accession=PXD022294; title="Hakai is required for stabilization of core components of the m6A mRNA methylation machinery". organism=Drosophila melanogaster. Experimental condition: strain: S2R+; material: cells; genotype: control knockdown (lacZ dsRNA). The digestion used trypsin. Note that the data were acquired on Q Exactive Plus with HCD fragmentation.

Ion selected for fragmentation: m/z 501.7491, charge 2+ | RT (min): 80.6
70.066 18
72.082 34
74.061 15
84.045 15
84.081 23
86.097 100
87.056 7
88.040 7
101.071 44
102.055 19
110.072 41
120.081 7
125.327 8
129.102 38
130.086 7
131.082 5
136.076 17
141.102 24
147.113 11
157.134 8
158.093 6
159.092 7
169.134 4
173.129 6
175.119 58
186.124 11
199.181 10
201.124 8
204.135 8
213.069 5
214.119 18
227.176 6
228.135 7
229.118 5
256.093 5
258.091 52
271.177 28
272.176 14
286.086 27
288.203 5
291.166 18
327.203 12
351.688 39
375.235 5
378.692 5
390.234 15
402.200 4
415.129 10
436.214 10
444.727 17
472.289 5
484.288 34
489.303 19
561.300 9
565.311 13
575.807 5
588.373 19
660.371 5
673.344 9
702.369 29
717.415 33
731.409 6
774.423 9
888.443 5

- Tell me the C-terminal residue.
  It is lysine (K).

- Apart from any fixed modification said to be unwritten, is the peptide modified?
  Yes, the peptide bears N-ethylmaleimide on C2.

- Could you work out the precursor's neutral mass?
  Subtract 1.00728 from the m/z and multiply the result by 2: 1001.484 Da.

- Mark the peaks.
  147.11 y1 +K, 204.14 y2 +G, 291.17 y3 +S, 390.23 y4 +V, 489.30 y5 +V, 588.37 y6 +V, 717.42 y7 +E, 286.09 b2 +GC(+125.05), 415.13 b3 +E, 129.10 y1-H2O, 130.09 y1-NH3, 186.12 y2-H2O, 258.09 a2, 72.08 imm. V, 84.05 imm. E-H2O, 84.08 imm. K-NH3, 102.06 imm. E

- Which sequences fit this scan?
  GC(+125.05)EVVVSGK (prob. 99%)

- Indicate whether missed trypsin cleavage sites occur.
  Missed cleavages: none.

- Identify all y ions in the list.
  y1, y2, y3, y4, y5, y6 and y7.

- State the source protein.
  Small ribosomal subunit protein uS3 (RpS3, Q06559), residues 135 to 143 (shared; other genes: 1).